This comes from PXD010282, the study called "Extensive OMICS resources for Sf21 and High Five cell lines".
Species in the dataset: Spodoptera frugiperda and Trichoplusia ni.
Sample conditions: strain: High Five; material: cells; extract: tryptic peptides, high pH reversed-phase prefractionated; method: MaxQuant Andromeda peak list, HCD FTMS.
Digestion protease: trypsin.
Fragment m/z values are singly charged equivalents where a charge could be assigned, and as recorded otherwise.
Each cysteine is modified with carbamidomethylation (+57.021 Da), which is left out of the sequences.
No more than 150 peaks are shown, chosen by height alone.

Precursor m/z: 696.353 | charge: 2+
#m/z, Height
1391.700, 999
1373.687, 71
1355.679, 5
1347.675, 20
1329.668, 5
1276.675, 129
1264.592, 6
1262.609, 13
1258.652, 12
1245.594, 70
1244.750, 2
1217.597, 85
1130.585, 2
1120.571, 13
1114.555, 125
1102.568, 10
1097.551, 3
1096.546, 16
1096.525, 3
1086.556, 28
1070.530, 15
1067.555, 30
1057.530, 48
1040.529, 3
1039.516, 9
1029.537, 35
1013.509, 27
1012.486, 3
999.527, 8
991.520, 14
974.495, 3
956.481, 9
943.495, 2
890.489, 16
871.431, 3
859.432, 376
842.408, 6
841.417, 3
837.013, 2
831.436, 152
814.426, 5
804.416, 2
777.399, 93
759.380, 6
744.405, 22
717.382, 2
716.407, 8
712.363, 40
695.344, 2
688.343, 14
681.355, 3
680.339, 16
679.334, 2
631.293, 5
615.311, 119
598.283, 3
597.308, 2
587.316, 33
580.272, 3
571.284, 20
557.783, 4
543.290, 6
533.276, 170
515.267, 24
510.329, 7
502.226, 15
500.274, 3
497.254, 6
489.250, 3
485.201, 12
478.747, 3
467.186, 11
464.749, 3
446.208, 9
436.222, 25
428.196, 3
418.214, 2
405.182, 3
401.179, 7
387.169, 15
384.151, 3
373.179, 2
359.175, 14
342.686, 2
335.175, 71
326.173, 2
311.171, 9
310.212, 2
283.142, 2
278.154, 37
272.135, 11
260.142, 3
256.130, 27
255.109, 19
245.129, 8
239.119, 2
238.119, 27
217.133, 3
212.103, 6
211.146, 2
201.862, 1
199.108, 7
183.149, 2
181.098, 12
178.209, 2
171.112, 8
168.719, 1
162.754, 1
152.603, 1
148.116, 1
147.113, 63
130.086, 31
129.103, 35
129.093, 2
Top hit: DRETLPFPTGMK
Certainty: secure
Mods: none
Formula: C61H98N16O19S
Intensity explained: 88%
Cleavages seen: 11 of 11
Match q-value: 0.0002
Observed mass: 1390.691 Da
Order taken from the database: none
Ion assignments:
129.103 → y(1)-H2O
130.086 → y(1)-NH3
147.113 → y(1)
148.116 → y(1)+i
171.112 → int(PT-CO)
181.098 → int(PT-H2O)
183.149 → int(LP-CO)
199.108 → int(PT)
211.146 → int(LP)
217.133 → int(PF-CO)
238.119 → int(PTG-H2O)
245.129 → int(PF)
255.109 → b(2)-NH3
256.130 → int(PTG)
260.142 → y(2)-H2O
272.135 → b(2)
278.154 → y(2)
335.175 → y(3)
373.179 → a(3)
384.151 → b(3)-NH3
387.169 → int(PTGM)
401.179 → b(3)
418.214 → y(4)-H2O
436.222 → y(4)
478.747 → b(8)(2+)
485.201 → b(4)-NH3
502.226 → b(4)
515.267 → y(5)-H2O
533.276 → y(5)
557.783 → b(10)(2+)
587.316 → a(5)
598.283 → b(5)-NH3
615.311 → b(5)
631.293 → int(PFPTGM)
680.339 → y(6)
712.363 → b(6)
759.380 → y(7)-H2O
777.399 → y(7)
831.436 → a(7)
841.417 → b(7)-H2O
842.408 → b(7)-NH3
859.432 → b(7)
890.489 → y(8)
956.481 → b(8)
974.495 → y(9)-NH3
991.520 → y(9)
1029.537 → a(9)
1039.516 → b(9)-H2O
1057.530 → b(9)
1086.556 → a(10)
1096.546 → b(10)-H2O
1097.551 → b(10)-H2O+i
1102.568 → y(10)-H2O
1114.555 → b(10)
1120.571 → y(10)
1217.597 → a(11)
1245.594 → b(11)
1258.652 → y(11)-H2O
1276.675 → y(11)
1391.700 → p